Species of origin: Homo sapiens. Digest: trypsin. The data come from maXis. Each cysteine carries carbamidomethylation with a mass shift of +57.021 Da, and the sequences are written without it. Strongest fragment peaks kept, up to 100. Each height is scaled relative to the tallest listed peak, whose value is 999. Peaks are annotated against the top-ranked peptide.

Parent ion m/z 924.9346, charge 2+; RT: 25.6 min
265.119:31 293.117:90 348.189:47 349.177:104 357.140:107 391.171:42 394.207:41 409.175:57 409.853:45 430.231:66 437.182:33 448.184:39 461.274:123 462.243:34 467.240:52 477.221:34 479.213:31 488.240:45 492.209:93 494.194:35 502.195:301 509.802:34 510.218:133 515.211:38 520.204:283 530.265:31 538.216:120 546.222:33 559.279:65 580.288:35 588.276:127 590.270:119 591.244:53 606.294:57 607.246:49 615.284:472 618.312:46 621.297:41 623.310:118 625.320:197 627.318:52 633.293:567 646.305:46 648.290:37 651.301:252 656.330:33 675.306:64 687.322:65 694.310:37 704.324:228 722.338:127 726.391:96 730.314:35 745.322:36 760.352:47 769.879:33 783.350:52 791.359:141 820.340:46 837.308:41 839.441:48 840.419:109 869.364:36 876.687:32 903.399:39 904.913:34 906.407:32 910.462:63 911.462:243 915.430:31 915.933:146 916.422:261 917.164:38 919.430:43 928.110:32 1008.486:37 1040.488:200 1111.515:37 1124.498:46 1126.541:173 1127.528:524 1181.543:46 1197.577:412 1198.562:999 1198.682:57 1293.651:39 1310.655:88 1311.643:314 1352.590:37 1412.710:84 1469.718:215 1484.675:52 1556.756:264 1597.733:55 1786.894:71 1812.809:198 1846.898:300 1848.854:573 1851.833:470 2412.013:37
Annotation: 265.12 (a2+), 293.12 (b2+), 348.19 (y3+), 409.18 (int YSGT), 461.27 (y4+), 510.22 (a5+), 520.20 (b5-H2O+), 538.22 (b5+), 623.31 (a6+), 633.29 (b6-H2O+), 651.30 (b6+), 656.33 (y12++), 704.32 (b7-H2O+), 722.34 (b7+), 769.88 (y15-H2O++), 791.36 (b8-H2O+), 840.42 (y7+), 911.46 (y8+), 915.93 (p-H2O++), 916.42 (p-NH3++), 1040.49 (y9+), 1127.53 (y10+), 1181.54 (y11-NH3+), 1198.56 (y11+), 1293.65 (y12-H2O+), 1311.64 (y12+), 1412.71 (y13+), 1469.72 (y14+), 1556.76 (y15+), 1597.73 (b15-H2O+), 1848.85 (p+)
Shortlist:
- EYSGTIASEAN(deam)TYLNSK: 55%
- EYSGTIASEANTYLN(deam)SK: 10%
These differ only in where the modification sits.
Measured neutral mass: 1847.855 Da